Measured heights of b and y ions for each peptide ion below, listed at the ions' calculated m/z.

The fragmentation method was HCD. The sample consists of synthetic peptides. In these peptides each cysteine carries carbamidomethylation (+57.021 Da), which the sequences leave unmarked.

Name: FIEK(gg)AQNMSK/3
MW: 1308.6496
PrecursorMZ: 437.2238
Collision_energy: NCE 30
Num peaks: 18
147.113 34 y1
234.145 78 y2
261.160 47 b2
304.147 2 y5²⁺
316.674 2 b4²⁺
352.192 3 b5²⁺
365.185 35 y3
390.202 7 b3
460.735 22 y7²⁺
479.228 100 y4
525.256 14 y8²⁺
581.798 9 y9²⁺
607.287 39 y5
678.324 95 y6
703.377 3 b5
831.436 2 b6
920.462 12 y7
1049.504 5 y8

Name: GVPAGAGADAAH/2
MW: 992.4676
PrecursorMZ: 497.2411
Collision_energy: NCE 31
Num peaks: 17
156.077 22 y1
157.097 4 b2
227.114 6 y2
254.150 9 b3
298.151 7 y3
325.187 5 b4
382.208 3 b5
413.178 4 y4
419.196 100 y10²⁺
453.246 4 b6
484.215 4 y5
541.237 28 y6
612.274 14 y7
669.295 55 y8
740.332 28 y9
837.385 4 y10
838.405 2 b11

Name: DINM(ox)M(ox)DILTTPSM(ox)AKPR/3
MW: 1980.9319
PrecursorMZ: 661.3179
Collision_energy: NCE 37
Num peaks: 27
175.119 6 y1
229.118 33 b2
272.172 35 y2
309.673 7 y5²⁺
343.161 17 b3
353.189 14 y6²⁺
400.267 12 y3
401.716 99 y7²⁺
452.239 21 y8²⁺
471.304 24 y4
490.197 9 b4
502.763 9 y9²⁺
559.305 15 y10²⁺
615.847 6 y11²⁺
618.339 14 y5
637.232 20 b5
673.361 5 y12²⁺
705.371 27 y6
746.879 3 y13²⁺
752.259 13 b6
802.424 100 y7
865.343 9 b7
903.472 28 y8
1004.519 37 y9
1117.603 20 y10
1230.688 3 y11
1345.714 3 y12

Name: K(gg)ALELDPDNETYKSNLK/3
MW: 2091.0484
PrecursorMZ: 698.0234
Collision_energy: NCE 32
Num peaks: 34
147.113 20 y1
260.197 9 y2
314.182 31 b2
374.240 7 y3
376.719 3 y6²⁺
392.714 1 b6²⁺
427.266 37 b3
461.272 29 y4
491.764 2 y8²⁺
548.785 17 y9²⁺
556.309 20 b4
589.367 20 y5
606.299 7 y10²⁺
620.296 3 b10²⁺
654.825 100 y11²⁺
669.393 14 b5
712.339 16 y12²⁺
752.430 24 y6
768.881 9 y13²⁺
784.420 36 b6
816.399 1 b13²⁺
833.402 10 y14²⁺
853.478 31 y7
889.944 14 y15²⁺
916.937 1 b15²⁺
925.463 4 y16²⁺
982.520 12 y8
996.500 7 b8
1096.563 14 y9
1110.543 2 b9
1211.590 8 y10
1308.643 29 y11
1423.670 6 y12
1536.754 2 y13

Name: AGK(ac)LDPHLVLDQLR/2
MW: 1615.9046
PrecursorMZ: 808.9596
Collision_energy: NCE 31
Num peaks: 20
175.119 12 y1
299.171 64 b3
412.255 5 b4
416.262 24 y3
497.296 11 y8²⁺
527.282 12 b5
531.289 7 y4
545.822 38 y9²⁺
644.373 12 y5
743.441 25 y6
744.930 6 y12²⁺
761.394 5 b7
856.525 28 y7
874.478 5 b8
973.547 4 b9
993.584 7 y8
1090.637 100 y9
1201.658 5 b11
1205.664 20 y10
1318.748 13 y11

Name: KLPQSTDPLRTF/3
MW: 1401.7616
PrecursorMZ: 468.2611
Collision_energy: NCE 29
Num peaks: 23
166.086 4 y1
234.152 3 b4²⁺
242.186 14 b2
267.134 1 y2
268.663 4 y4²⁺
277.668 1 b5²⁺
317.190 73 y5²⁺
328.192 2 b6²⁺
339.239 2 b3
374.703 6 y6²⁺
385.706 1 b7²⁺
423.235 8 y3
467.298 12 b4
536.319 20 y4
554.330 5 b5
581.299 8 y10²⁺
619.349 2 b11²⁺
633.372 100 y5
655.377 3 b6
748.399 20 y6
770.404 19 b7
849.446 3 y7
936.479 2 y8

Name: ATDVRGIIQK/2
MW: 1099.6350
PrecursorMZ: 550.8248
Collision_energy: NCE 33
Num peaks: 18
147.113 41 y1
173.092 10 b2
275.171 18 y2
288.119 5 b3
357.201 5 b7²⁺
388.255 7 y3
407.269 53 y7²⁺
413.743 2 b8²⁺
464.782 5 y8²⁺
515.306 8 y9²⁺
543.289 8 b5
558.361 3 y5
600.310 7 b6
713.394 68 b7
813.531 8 y7
826.478 100 b8
928.557 17 y8
954.537 50 b9

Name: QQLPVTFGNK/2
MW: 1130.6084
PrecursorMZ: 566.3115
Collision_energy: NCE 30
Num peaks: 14
147.113 8 y1
257.124 19 b2
261.156 5 y2
318.177 9 y3
370.208 9 b3
381.711 38 y7²⁺
438.253 5 y8²⁺
465.246 11 y4
566.293 33 y5
665.362 8 y6
762.414 100 y7
875.499 28 y8
985.510 1 b9
1003.557 2 y9

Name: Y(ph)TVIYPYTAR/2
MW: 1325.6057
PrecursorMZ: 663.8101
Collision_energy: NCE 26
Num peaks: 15
175.119 1 y1
246.156 1 y2
304.164 1 y5²⁺
345.085 13 b2
347.204 2 y3
385.695 3 y6²⁺
444.153 30 b3
491.771 1 y8²⁺
510.267 2 y4
557.237 18 b4
607.320 80 y5
720.300 5 b5
770.383 100 y6
883.467 48 y7
982.536 15 y8